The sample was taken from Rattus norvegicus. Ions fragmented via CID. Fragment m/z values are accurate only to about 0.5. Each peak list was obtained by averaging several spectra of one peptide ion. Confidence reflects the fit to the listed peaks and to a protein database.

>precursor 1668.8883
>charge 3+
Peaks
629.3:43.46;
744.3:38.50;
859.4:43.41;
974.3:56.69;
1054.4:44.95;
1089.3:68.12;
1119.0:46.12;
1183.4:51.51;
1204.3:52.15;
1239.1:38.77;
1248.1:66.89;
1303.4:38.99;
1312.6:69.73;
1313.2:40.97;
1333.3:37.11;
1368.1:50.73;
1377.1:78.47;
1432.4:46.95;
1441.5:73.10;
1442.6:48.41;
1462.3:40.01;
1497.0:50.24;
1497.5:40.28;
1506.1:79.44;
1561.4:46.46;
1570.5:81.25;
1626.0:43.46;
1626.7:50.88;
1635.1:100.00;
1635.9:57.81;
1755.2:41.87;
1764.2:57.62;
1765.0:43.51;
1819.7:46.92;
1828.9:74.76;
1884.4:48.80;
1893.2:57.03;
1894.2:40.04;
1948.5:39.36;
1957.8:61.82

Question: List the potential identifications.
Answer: EQDDDDDEEEEEEEEEEEEEEEEEEEEEEEDDDDDSTEHR [0.99]

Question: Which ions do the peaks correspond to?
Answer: y26(2+) at 1635.1; y25(2+) at 1570.5; y24(2+) at 1506.1; y22(2+) at 1377.1; y29(2+) at 1828.9; y23(2+) at 1441.5; y21(2+) at 1312.6; y9 at 1089.3; y20(2+) at 1248.1; y31(2+) at 1957.8; y28(2+) at 1764.2; y30(2+) at 1893.2; y8 at 974.3; y10 at 1204.3; y19(2+) at 1183.4; y18(2+) at 1119.0; y17(2+) at 1054.4; y5 at 629.3; y7 at 859.4; y12 at 1462.3; y6 at 744.3; y11 at 1333.3